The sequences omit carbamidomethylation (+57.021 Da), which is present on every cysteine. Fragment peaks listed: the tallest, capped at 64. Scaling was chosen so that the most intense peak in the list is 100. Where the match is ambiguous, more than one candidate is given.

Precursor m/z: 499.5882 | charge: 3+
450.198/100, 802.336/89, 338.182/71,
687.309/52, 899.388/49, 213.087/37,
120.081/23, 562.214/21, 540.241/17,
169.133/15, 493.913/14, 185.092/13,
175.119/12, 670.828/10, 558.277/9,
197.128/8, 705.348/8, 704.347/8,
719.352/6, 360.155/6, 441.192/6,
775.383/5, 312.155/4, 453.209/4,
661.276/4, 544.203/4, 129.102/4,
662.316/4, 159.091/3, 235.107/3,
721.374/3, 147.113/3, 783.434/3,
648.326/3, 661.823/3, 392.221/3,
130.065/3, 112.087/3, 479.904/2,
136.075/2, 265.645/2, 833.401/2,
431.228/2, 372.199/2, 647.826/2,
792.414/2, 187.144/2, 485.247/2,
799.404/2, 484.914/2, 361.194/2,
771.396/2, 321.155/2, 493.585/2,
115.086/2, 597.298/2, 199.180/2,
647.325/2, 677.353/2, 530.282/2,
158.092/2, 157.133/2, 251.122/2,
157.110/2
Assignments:
ion	m/z
y(1)	175.119
y(6)	721.374
y(6)²⁺	361.194
y(7)	792.414
y(12)²⁺	670.828
b(4)	372.199
b(5)	558.277
b(6)	705.348
b(8)	833.401
b(11)²⁺	597.298
b(12)²⁺	661.823
y(1)-H2O	157.110
y(1)-NH3	158.092
y(5)-NH3	647.325
y(6)-NH3	704.347
y(7)-NH3	775.383
y(12)-NH3²⁺	662.316
a(5)	530.282
a(6)	677.353
parent-H2O³⁺	493.585
parent-NH3³⁺	493.913
immonium R-NH3	112.087
immonium F	120.081
immonium W	159.091
Possible identities:
  RGGTWFAGFGRER 99%
PTMs: none
Formula: C67H97N23O17
Monoisotopic mass: 1495.7433 Da
Precursor error: -0.3 ppm
Matched intensity: 18%
Backbone bonds with an ion: 8 of 12
Likely also present: VPDFSDYR/2 at m/z 499.73, with b(2) 197.128, b(3) 312.155, y(2) 338.182, y(3) 453.209, y(4) 540.241, y(5) 687.309, y(6) 802.336, y(7) 899.388

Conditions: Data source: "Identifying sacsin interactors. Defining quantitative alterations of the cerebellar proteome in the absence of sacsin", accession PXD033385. The study covers Homo sapiens and Mus musculus. The proteins underwent trypsin digestion. Fragmentation by HCD.